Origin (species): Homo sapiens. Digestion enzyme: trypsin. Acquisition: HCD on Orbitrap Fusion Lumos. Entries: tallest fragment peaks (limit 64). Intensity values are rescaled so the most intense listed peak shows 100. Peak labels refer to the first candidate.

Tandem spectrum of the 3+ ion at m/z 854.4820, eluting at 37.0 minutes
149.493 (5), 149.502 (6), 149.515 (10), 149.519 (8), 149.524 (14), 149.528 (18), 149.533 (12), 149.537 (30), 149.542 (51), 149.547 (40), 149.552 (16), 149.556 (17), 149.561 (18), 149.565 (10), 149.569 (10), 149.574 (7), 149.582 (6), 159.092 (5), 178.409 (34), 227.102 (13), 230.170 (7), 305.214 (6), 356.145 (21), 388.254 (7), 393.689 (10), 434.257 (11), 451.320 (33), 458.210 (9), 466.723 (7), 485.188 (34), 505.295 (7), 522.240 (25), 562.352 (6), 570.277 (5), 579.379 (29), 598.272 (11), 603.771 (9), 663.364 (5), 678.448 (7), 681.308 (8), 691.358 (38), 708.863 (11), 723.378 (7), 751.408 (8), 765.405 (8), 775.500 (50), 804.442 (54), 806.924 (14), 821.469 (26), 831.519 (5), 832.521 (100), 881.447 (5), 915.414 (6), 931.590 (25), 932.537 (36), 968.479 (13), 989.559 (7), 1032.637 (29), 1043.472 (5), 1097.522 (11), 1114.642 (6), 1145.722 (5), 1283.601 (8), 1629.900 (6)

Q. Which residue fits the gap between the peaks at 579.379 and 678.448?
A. Measured gap 99.069 versus residue mass 99.068: a match to valine (V).

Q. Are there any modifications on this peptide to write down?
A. Yes, the peptide has a TMTpro tag on K6 and a TMTpro tag on K18.

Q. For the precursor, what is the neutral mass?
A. 2560.424 Da [(m/z − 1.00728) × 3].

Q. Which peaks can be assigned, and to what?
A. 451.320 = y1+ | 579.379 = y2+ | 678.448 = y3+ | 775.500 = y4+ | 388.254 = y4++ | 832.521 = y5+ | 931.590 = y6+ | 1032.637 = y7+ | 1145.722 = y8+ | 1629.900 = y12+ | 932.537 = b6+ | 708.863 = b10++ | 765.405 = b11++ | 562.352 = y2-NH3+ | 806.924 = b12-H2O++ | 356.145 = PEE internal | 485.188 = PEEE internal | 598.272 = PEEEI internal | 305.214 = whole tag

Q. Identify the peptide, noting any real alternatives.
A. EAGELK(tmtpro)PEEEITVGPVQK(tmtpro)
ID confidence: near certain
Could also be: none found

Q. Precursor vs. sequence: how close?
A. The computed m/z is 854.4821; the error is therefore -0.1 ppm.